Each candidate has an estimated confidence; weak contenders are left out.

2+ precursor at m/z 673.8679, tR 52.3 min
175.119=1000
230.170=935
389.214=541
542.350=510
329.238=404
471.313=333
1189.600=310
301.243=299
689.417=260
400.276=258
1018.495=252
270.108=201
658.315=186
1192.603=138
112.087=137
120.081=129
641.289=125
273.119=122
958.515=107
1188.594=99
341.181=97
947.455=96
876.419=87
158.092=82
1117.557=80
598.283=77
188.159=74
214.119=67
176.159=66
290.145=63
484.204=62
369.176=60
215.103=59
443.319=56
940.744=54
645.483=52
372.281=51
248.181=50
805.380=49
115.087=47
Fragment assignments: 175.119 (y1); 230.170 (cleaved tag); 389.214 (y3); 542.350 (b4); 329.238 (b1); 471.313 (b3); 301.243 (a1); 689.417 (b5); 400.276 (b2); 1018.495 (y10); 270.108 (internal-PGD); 658.315 (y6); 112.087 (R-NH3 immonium); 120.081 (F immonium); 641.289 (y6-NH3); 273.119 (y2-NH3); 958.515 (b8); 947.455 (y9); 876.419 (y8); 158.092 (y1-NH3); 214.119 (internal-AAA); 290.145 (y2); 484.204 (internal-PGDVD); 369.176 (internal-PGDV); 215.103 (internal-DV); 443.319 (a3); 372.281 (a2); 805.380 (y7)
Peptide matches:
#1 [TMT6plex]-VAAAFPGDVDR 99%
Precursor error: +1.4 ppm
Residues the ladder does not order: P6-D8

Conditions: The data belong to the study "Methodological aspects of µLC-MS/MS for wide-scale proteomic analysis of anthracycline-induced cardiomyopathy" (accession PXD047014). The sample material stems from Oryctolagus cuniculus. The sample: strain: New Zealand White; material: left ventricular myocardium; tmt channels: daunorubicin-treated and saline control, 3 animals each. Proteins were digested with trypsin. Instrument used: Q Exactive. Fragmentation used: HCD.